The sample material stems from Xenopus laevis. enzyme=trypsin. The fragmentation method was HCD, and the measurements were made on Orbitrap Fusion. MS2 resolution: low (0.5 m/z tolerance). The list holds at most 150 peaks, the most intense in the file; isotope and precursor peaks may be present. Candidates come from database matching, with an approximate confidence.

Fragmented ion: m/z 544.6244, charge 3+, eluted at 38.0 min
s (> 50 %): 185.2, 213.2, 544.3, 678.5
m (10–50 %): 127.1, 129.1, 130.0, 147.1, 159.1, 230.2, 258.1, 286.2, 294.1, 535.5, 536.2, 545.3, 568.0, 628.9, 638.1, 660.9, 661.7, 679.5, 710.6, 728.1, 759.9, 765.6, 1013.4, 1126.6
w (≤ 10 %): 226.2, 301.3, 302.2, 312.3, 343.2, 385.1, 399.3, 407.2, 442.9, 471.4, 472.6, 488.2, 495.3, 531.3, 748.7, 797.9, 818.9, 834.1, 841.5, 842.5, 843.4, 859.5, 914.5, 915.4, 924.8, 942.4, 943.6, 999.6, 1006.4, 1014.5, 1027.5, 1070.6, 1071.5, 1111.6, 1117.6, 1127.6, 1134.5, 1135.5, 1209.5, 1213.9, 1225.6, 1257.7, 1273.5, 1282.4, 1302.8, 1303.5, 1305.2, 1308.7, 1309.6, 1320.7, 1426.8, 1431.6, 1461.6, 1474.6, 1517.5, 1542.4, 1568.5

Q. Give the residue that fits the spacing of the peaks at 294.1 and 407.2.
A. The observed gap, 113.1, agrees with the residue mass of leucine or isoleucine (L/I), 113.1.

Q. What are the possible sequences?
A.
1. LVVWGEDRQAALM[Oxidation]K (99%)

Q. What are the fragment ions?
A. 185.2 -> a2, 213.2 -> b2, 129.1 -> y1-H2O, 710.6 -> y12++, 660.9 -> y11++, 568.0 -> y10++, 147.1 -> y1, 159.1 -> W immonium, 759.9 -> y13++, 294.1 -> y2, 407.2 -> y3, 531.3 -> y5-H2O, 1134.5 -> y10, 312.3 -> b3, 1117.6 -> y10-NH3, 1225.6 -> b11

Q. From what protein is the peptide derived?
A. Methylcrotonoyl-CoA carboxylase subunit alpha, mitochondrial (mccc1.S, Q6GMB7), residues 431 to 444.

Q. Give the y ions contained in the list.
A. y1, y2, y3, y10, y11, y12 and y13.

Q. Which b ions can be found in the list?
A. b2, b3 and b11.